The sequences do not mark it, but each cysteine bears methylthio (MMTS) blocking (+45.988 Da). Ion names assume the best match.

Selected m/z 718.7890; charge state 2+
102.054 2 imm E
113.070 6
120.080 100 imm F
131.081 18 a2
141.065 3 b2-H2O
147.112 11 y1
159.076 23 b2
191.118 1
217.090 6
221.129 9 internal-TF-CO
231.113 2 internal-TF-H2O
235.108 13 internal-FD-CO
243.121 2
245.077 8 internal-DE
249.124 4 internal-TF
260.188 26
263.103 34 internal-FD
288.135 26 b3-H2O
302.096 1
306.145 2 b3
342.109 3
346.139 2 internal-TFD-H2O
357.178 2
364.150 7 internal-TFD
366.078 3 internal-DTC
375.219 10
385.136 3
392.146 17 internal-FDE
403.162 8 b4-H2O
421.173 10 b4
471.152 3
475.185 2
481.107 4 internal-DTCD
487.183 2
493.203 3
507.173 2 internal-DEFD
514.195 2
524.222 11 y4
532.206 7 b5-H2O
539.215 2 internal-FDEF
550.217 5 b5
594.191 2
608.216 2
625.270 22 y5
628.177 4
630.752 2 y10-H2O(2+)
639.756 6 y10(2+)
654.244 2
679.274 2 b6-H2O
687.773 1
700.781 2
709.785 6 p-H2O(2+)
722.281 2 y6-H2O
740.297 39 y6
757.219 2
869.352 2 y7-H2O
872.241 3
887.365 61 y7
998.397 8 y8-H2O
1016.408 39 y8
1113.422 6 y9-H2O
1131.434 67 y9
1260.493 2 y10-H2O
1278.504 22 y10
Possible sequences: {"GTFDEFDTCDLK": "99%"}
Calculated mass: 1435.5636 Da | Mass error: -0.1 ppm | Intensity explained: 87% | Bonds covered: 8 of 11 | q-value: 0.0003 | Source protein: Lipocln_cytosolic_FA-bd_dom domain-containing protein (HPBE_LOCUS12866, A0A183FWN1) | Species: Heligmosomoides polygyrus | Order taken from the database: G1-T2, C9-L11

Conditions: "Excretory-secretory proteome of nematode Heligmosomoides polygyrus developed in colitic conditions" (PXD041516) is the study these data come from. The biological material was derived from Heligmosomoides polygyrus bakeri. The study compares the excretory-secretory proteins of Heligmosomoides polygyrus bakeri fourth-stage larvae, males and females, that developed in mice with dextran sulphate sodium-induced colitis or in untreated control mice. Larvae were collected six days after infection, cultured by sex, and their secreted proteins identified by LC-MS/MS. Sample details: material: excretory-secretory products; time: L4 stage (6 days post infection). Protein cleavage by trypsin. Run on LTQ Orbitrap Elite.